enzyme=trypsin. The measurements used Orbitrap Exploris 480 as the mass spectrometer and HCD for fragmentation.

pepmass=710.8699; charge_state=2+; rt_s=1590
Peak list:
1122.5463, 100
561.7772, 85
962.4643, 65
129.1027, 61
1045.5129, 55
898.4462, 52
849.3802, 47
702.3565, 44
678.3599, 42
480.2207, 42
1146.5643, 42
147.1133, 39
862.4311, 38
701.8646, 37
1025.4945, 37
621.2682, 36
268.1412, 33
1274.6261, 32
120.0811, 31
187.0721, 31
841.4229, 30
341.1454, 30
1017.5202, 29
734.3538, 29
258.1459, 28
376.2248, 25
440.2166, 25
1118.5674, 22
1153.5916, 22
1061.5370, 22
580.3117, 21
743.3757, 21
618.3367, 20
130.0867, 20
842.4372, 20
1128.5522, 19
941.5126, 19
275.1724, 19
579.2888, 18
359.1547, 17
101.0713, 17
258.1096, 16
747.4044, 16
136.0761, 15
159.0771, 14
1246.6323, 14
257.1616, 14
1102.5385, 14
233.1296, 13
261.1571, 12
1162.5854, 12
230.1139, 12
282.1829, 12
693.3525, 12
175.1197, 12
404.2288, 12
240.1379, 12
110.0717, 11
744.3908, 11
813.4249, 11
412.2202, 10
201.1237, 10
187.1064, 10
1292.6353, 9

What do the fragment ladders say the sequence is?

The precursor ion at m/z 710.8699 carries charge 2+, so its neutral mass is 1419.725 Da.

For the y series, read from the C-terminus and start from water plus a proton (19.018):
y1 147.1133: +128.0955 = K
y2 275.1724: +128.0591 = Q
y3 376.2248: +101.0524 = T
y5 580.3117: +204.0869 = a mass that would fit F + G
y6 743.3757: +163.0640 = Y
y7 842.4372: +99.0615 = V
y8 941.5126: +99.0754 = V
y10 1153.5916: +212.0790 = a mass that would fit D + P
From the final y ion to the full peptide (MH+): 267.14 = an unresolved gap

Starting from a proton (1.007), the b series reads from the N-terminus:
b ion 268.1412: +267.1339 = an unresolved gap
b ion 480.2207: +212.0795 = a mass that would fit D + P
b ion 579.2888: +99.0681 = V
b ion 678.3599: +99.0711 = V
b ion 841.4229: +163.0630 = Y
b ion 898.4462: +57.0233 = G
b ion 1045.5129: +147.0667 = F
b ion 1146.5643: +101.0514 = T
b ion 1274.6261: +128.0618 = Q
Taking water and the last b ion from MH+ leaves 128.10 = K

Combined: [267.1339 Da][212.0795 Da]VVYGFTQK. These steps give only the mass of each gap.

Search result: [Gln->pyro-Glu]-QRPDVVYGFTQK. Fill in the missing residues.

267.1339: [Gln->pyro-Glu]-QR, 267.133 by calculation
212.0795: PD, 212.080 by calculation
Whole peptide: calculated 1419.715 Da, measured 1419.725.

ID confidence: confident, 99%
Assigned peaks:
* 147.1133 = y1
* 275.1724 = y2
* 376.2248 = y3
* 580.3117 = y5
* 743.3757 = y6
* 842.4372 = y7
* 941.5126 = y8
* 1153.5916 = y10
* 268.1412 = b2
* 480.2207 = b4
* 579.2888 = b5
* 678.3599 = b6
* 841.4229 = b7
* 898.4462 = b8
* 1045.5129 = b9
* 1146.5643 = b10
* 1274.6261 = b11
* 129.1027 = y1-H2O
* 130.0867 = y1-NH3
* 257.1616 = y2-H2O
* 258.1459 = y2-NH3
* 1128.5522 = b10-H2O
* 813.4249 = a7
* 1017.5202 = a9
* 1118.5674 = a10
* 1246.6323 = a11
* 701.8646 = p-H2O^2
* 702.3565 = p-NH3^2
* 230.1139 = int(TQ)
* 101.0713 = Q immonium
* 120.0811 = F immonium
* 136.0761 = Y immonium